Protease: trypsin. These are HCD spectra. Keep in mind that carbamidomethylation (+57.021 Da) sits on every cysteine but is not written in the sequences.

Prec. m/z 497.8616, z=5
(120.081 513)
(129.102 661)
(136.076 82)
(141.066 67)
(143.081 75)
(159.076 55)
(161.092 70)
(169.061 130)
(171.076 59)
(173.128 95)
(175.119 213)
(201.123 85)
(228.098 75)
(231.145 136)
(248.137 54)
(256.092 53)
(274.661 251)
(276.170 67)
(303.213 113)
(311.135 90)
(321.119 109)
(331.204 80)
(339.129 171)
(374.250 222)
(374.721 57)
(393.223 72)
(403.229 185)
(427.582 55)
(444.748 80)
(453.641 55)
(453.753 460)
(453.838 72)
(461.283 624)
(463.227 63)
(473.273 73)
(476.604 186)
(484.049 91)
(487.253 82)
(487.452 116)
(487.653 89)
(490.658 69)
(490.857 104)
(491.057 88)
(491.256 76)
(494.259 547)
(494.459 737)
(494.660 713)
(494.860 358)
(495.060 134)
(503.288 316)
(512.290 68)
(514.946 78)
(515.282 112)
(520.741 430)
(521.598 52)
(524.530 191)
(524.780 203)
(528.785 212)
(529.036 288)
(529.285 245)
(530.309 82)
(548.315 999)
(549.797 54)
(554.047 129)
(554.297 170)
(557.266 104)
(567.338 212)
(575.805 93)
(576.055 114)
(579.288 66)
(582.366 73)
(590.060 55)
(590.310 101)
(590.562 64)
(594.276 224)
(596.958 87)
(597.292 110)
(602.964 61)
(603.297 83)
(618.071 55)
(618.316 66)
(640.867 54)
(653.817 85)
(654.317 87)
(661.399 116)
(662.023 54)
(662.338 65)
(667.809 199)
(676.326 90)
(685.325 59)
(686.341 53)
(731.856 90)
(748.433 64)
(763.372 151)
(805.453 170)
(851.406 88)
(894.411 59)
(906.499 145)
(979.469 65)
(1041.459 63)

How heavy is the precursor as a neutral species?
The neutral mass is 2484.272 Da, from (m/z − 1.00728) × 5.

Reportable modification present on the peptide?
None.

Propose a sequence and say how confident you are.
QGSTQGRLDDFFKVTGSLSSAKR, high, 99%

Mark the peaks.
120.081 immonium F; 141.066 internal TG-H2O; 159.076 internal TG; 169.061 b2-NH3; 173.128 internal VT-CO; 175.119 y1; 201.123 internal VT; 231.145 y4 2+; 256.092 b3-NH3; 274.661 y5 2+; 276.170 internal FK; 303.213 y2; 331.204 y6 2+; 374.250 y3; 374.721 y7 2+; 403.229 y8 2+; 427.582 y12 3+; 444.748 y9-H2O 2+; 453.753 y9 2+; 461.283 y4; 463.227 b9-H2O 2+; 476.604 y13 3+; 494.259 p-H2O 5+; 494.459 p-NH3 5+; 494.660 p-NH3 5+ iso1; 494.860 p-NH3 5+ iso2; 495.060 p-NH3 5+ iso3; 503.288 y10 2+; 514.946 y14 3+; 515.282 y14 3+ iso1; 520.741 b10-H2O 2+; 530.309 y5-H2O; 548.315 y5; 567.338 y11 2+; 594.276 b11-H2O 2+; 640.867 y12 2+; 661.399 y6; 662.023 y18 3+; 667.809 b12-H2O 2+; 731.856 b13-H2O 2+; 748.433 y7; 805.453 y8; 906.499 y9; 1041.459 b10-NH3

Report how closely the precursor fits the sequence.
Calc. m/z 497.8617, error -0.2 ppm.

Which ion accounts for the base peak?
m/z 548.315 is y5: the last 5 residues (SSAKR), charge 1+.